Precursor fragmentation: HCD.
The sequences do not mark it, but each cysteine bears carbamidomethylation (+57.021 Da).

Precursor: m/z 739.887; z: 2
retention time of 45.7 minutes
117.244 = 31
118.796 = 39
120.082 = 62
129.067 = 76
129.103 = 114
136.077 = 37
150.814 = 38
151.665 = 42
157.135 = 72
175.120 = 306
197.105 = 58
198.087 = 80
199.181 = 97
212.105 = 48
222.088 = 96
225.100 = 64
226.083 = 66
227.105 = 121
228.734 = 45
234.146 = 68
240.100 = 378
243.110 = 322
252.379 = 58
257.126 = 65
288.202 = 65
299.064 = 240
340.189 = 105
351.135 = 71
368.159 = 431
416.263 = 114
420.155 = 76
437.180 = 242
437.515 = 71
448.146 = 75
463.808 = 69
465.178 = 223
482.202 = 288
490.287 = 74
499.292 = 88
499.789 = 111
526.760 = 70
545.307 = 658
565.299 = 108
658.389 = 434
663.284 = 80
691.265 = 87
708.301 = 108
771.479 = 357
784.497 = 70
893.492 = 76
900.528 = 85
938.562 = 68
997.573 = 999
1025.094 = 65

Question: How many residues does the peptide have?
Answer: Its length is 12 residues.

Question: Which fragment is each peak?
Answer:
m/z 175.120: y1+ +R
m/z 288.202: y2+ +L
m/z 416.263: y3+ +Q
m/z 545.307: y4+ +E
m/z 658.389: y5+ +I
m/z 771.479: y6+ +L
m/z 900.528: y7+ +E
m/z 997.573: y8+ +P
m/z 499.292: y8++
m/z 240.100: b2+ +(pyro)-QQ
m/z 368.159: b3+ +Q
m/z 482.202: b4+ +N
m/z 708.301: b6+ +PE
m/z 490.287: y8-H2O++
m/z 222.088: b2-H2O+
m/z 351.135: b3-NH3+
m/z 465.178: b4-NH3+
m/z 691.265: b6-NH3+
m/z 212.105: a2+
m/z 227.105: int PE
m/z 243.110: int QN
m/z 257.126: int QQ
m/z 340.189: int PEL

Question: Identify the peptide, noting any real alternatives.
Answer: (pyro)-QQQNPELIEQLR
Chance of being right: 0.99

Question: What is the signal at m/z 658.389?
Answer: The peak at m/z 658.389 comes from y5+, that is, the last 5 residues (IEQLR), charge 1+.